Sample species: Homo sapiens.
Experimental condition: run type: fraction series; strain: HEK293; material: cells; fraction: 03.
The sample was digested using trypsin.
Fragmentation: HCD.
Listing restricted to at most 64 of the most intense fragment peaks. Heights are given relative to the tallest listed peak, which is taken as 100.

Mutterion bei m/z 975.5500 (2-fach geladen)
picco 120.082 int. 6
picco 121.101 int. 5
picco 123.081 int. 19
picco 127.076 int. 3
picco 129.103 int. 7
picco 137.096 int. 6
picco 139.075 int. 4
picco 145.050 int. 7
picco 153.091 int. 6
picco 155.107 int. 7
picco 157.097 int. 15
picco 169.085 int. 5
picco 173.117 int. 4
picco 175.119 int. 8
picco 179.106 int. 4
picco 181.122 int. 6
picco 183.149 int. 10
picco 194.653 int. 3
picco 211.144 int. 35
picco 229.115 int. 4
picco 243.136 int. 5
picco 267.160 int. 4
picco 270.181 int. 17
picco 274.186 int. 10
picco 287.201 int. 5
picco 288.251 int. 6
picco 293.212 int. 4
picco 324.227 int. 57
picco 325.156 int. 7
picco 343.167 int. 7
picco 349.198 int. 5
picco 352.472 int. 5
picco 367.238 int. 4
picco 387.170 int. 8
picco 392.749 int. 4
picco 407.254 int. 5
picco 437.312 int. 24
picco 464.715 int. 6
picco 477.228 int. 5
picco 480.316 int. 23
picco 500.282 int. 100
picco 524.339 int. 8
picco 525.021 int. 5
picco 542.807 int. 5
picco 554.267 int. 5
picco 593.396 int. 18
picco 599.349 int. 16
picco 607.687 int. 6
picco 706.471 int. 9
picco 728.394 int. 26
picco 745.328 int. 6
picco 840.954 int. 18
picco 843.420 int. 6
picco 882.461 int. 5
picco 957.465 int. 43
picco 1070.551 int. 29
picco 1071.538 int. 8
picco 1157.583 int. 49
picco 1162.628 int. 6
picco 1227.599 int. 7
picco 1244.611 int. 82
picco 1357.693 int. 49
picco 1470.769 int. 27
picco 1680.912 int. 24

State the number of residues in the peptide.
It has 17 residues.

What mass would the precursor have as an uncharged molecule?
Applying (m/z − 1.00728) × 2 yields 1949.085 Da.

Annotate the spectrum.
y1 175.12 | y2 274.19 | y4 500.28 | y5 599.35 | y6 728.39 | y7 843.42 | y8 957.47 | y9 1070.55 | y10 1157.58 | y11 1244.61 | y12 1357.69 | y13 1470.77 | y15 1680.91 | y15++ 840.95 | b1 157.10 | b2 270.18 | b3 367.24 | b4 480.32 | b5 593.40 | y11-NH3 1227.60 | a1 129.10 | int(IP-CO) 183.15 | int(IP) 211.14 | int(IPL) 324.23 | int(IPLL) 437.31

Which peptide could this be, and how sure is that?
{"(+43.01)-LIPLLLSSLNDEVPEVR": 0.99}